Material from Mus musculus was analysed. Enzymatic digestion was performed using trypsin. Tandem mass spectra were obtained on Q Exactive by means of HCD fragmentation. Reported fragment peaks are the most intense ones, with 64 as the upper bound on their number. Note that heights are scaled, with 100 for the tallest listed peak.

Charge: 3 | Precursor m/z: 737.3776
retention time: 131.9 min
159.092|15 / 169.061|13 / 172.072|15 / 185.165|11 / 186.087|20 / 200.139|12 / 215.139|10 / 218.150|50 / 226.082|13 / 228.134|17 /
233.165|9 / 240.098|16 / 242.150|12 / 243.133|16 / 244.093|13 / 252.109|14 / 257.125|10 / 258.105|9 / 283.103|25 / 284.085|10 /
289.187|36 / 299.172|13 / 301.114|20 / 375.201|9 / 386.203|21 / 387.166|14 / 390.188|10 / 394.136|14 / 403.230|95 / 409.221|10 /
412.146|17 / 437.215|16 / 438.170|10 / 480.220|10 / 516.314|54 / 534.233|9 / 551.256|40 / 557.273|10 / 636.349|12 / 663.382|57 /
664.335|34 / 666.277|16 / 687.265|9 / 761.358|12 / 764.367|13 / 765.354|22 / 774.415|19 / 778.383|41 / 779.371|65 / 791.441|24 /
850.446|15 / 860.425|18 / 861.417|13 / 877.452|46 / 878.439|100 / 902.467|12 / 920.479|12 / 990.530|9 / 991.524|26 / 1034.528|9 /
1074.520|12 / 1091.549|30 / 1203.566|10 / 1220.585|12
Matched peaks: -
Match: not identified